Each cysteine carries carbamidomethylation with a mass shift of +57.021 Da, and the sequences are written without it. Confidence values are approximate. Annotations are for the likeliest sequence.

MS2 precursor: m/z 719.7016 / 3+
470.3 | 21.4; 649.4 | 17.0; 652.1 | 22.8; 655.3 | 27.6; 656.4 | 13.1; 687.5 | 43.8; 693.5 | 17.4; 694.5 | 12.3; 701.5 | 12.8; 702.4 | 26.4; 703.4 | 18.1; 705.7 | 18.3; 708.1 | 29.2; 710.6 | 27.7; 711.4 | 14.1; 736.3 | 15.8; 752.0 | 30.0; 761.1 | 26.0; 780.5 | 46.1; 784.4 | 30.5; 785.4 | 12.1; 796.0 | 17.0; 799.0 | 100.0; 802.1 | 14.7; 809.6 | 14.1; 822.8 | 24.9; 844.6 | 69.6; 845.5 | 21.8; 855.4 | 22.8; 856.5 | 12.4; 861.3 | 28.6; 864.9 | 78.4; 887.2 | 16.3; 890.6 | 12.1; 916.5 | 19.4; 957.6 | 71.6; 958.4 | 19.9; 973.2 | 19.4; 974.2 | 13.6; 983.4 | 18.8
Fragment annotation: 470.3 (y_4) | 655.3 (y_7) | 784.4 (y_8) | 855.4 (y_9) | 983.4 (y_10) | 973.2 (y_19(2+)) | 652.1 (b_12(2+)) | 687.5 (b_13(2+)) | 752.0 (b_14(2+)) | 780.5 (b_15(2+)) | 844.6 (b_17(2+)) | 957.6 (b_19(2+)) | 656.4 (y_7 M+1) | 785.4 (y_8 M+1) | 856.5 (y_9 M+1)
Best hit: VLPGHDNQLSIQAEGGAPEPK 0.99
PTMs: none
Theoretical neutral mass: 2156.0862 Da
Bond coverage: 8 of 20
Order not fixed by the main ion series: V1-L2, P3-I11, G16-A17, P18-E19, P20-K21

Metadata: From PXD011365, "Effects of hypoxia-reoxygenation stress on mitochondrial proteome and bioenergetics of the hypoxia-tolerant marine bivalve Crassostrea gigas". The sample originates from Magallana gigas. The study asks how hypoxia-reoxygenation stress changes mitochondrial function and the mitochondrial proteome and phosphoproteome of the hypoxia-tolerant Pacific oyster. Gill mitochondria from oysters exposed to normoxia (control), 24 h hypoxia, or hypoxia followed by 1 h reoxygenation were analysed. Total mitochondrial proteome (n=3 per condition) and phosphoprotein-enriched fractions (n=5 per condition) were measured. Digestion was done with trypsin. Fragment masses are of low resolution, good to about 0.5 m/z.